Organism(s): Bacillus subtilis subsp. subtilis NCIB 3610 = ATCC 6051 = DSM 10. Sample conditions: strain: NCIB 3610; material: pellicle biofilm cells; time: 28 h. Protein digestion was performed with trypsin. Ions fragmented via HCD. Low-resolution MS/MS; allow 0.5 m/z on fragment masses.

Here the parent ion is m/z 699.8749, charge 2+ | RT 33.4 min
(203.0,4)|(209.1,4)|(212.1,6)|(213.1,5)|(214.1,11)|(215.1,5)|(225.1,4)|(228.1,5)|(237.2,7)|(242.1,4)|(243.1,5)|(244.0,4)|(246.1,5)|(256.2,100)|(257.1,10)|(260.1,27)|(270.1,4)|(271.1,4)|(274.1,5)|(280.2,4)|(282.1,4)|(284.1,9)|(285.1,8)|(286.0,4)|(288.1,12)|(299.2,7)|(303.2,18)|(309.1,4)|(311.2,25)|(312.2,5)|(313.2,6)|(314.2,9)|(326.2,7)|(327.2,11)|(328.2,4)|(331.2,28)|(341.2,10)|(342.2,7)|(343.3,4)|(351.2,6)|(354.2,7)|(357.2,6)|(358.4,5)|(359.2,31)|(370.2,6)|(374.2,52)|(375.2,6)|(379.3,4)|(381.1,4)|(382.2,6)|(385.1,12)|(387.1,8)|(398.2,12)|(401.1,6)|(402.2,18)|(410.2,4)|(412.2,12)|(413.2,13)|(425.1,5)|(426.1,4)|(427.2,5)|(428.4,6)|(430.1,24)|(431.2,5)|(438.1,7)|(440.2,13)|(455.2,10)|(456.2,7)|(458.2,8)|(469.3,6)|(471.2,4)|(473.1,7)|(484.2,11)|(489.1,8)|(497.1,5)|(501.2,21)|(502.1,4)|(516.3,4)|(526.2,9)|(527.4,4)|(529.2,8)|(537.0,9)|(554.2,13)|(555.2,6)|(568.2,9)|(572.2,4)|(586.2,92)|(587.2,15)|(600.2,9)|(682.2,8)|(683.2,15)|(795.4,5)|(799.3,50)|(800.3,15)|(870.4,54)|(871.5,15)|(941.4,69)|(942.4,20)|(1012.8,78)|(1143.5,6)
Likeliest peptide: VVGMAAAVNPDAGVK
Assignment confidence: 99%
Modifications: none | Error: +1.1 ppm | Matched intensity: 52% | Bond coverage: 10 of 14 | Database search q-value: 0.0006 | Protein: Phosphate-binding protein PstS (pstS, P46338) | Organism: Bacillus subtilis | Observed mass: 1397.735 Da | Cleavage: one end was not made by the enzyme | Residues the ladder does not order: V1-G3, V8-N9, V14-K15
Explained peaks: y2 = 246.1, y3 = 303.2, y4 = 374.2, y5 = 489.1, y6 = 586.2, y8 = 799.3, y9 = 870.4, y10 = 941.4, y12 = 1143.5, b3 = 256.2, b4 = 387.1, b5 = 458.2, b6 = 529.2, b7 = 600.2, y4-NH3 = 357.2, y6-H2O = 568.2, y7-NH3 = 683.2, b5-H2O = 440.2, b9-H2O = 795.4, a4 = 359.2, a5 = 430.1, a6 = 501.2, y4 iso1 = 375.2, y6 iso1 = 587.2, y8 iso1 = 800.3, y9 iso1 = 871.5, y10 iso1 = 942.4